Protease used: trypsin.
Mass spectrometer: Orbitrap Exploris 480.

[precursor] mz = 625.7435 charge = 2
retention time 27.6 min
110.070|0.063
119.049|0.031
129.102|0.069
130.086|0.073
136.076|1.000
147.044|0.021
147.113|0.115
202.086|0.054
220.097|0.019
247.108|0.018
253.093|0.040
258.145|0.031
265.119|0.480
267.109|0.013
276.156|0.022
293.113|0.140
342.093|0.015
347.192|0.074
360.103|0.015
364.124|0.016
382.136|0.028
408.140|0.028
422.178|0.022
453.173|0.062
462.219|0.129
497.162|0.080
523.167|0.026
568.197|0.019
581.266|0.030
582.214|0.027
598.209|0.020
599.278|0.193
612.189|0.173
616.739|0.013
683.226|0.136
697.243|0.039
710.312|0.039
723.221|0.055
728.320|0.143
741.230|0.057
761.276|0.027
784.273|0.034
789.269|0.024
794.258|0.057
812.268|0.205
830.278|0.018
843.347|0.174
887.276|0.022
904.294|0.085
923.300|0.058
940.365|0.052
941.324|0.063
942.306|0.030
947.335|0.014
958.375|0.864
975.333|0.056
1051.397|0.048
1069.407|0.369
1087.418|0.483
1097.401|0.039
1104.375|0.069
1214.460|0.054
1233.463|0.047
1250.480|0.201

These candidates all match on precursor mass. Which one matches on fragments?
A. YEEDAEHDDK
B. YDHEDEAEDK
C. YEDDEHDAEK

Choice C (YEDDEHDAEK). Tally of matched b and y ions: 5 for A, 5 for B and 17 for C.

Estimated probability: 99%
Peaks accounted for:
y1: 147.113
y2: 276.156
y3: 347.192
y4: 462.219
y5: 599.278
y6: 728.320
y7: 843.347
y7(2+): 422.178
y8: 958.375
y9: 1087.418
b2: 293.113
b3: 408.140
b4: 523.167
b6: 789.269
b7: 904.294
b8: 975.333
b9: 1104.375
y1-H2O: 129.102
y1-NH3: 130.086
y2-H2O: 258.145
y5-H2O: 581.266
y6-H2O: 710.312
y8-H2O: 940.365
y9-H2O: 1069.407
a2: 265.119
a6: 761.276
a8: 947.335
precursor-H2O(2+): 616.739
precursor: 1250.480
HD internal: 253.093
EH internal: 267.109
EDD-H2O internal: 342.093
EDD internal: 360.103
DEH-H2O internal: 364.124
DEH internal: 382.136
EHDA internal: 453.173
DDEH internal: 497.162
Imm-H: 110.070
Imm-Y: 136.076